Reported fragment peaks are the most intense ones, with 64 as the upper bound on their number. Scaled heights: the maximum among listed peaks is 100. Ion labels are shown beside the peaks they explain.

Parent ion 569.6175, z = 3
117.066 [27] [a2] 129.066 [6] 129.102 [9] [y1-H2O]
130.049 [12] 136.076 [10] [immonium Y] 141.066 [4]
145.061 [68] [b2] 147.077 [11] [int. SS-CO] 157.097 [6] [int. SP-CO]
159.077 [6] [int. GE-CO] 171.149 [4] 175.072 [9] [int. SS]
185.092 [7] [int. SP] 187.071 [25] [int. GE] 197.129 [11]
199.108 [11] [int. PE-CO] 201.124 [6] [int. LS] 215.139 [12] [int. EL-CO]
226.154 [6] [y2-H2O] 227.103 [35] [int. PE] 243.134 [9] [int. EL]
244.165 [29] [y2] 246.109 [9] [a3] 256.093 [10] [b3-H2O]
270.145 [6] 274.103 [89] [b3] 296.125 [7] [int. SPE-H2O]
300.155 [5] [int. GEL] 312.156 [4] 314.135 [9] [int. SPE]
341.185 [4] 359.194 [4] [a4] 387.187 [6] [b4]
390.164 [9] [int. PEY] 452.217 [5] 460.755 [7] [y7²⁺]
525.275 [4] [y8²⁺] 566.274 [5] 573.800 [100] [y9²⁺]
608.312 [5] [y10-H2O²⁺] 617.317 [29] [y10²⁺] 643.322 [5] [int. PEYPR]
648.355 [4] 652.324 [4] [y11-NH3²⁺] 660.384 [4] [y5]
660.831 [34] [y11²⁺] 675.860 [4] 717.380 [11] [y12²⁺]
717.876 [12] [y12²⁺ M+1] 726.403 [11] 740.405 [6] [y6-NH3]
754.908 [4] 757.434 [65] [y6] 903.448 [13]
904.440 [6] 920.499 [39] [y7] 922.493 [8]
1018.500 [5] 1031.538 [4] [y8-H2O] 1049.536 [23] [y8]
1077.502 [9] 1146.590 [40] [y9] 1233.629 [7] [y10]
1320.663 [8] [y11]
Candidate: SGELSSPEYPRPYPK
Assignment confidence: high
Modified residues: none | Molecular formula: C77H115N19O25 | Calculated monoisotopic mass: 1705.8312 Da | Error: -0.3 ppm | Share of listed intensity explained: 87% | Cleavages seen: 10 of 14 | Protein's organism: Homo sapiens

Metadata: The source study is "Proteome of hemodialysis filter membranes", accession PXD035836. This one is from Homo sapiens. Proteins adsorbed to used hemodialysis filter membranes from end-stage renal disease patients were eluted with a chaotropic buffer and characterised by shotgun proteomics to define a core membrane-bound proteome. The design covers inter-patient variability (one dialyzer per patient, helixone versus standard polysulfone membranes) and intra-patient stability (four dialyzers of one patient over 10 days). The sample: material: hemodialysis membrane eluate; clinical group: end stage renal disease; treatment: hemodialysis; extract: chaotropic buffer elution; time: day 9; method: Orbitrap Exploris 480 with FAIMS. Digestion enzyme: trypsin. Tandem mass spectra were obtained by HCD.